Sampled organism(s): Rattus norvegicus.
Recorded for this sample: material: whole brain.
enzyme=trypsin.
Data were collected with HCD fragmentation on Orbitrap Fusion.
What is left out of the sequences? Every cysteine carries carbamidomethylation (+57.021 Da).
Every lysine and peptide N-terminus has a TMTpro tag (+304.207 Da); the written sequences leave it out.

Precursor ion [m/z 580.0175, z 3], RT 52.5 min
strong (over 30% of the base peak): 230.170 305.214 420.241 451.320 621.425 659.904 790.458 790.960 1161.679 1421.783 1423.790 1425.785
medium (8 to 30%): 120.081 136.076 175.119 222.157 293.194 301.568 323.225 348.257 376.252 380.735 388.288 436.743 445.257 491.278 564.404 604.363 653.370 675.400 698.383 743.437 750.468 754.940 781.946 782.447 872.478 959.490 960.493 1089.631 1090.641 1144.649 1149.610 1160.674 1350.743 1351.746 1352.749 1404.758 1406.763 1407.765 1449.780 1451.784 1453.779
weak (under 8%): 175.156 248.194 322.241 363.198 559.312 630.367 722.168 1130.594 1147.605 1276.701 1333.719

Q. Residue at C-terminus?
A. Lysine, written K.

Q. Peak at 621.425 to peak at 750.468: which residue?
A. The spacing of 129.043 matches glutamate (E), whose residue mass is 129.043.

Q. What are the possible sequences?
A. DALREVEGLK (confidence 99%)

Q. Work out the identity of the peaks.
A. 451.320: y1; 420.241: b1; 659.904: y9^2+; 305.214: cleaved tag; 621.425: y3; 491.278: b2; 872.478: b5-NH3; 604.363: b3; 750.468: y4; 743.437: b4-NH3; 564.404: y2; 445.257: b5^2+; 380.735: b4^2+; 436.743: b5-NH3^2+; 559.312: b7^2+

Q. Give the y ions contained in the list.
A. y1, y2, y3, y4 and y9.

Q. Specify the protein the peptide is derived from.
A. Rho guanine nucleotide exchange factor 2 (Arhgef2, Q5FVC2), residues 658 to 667.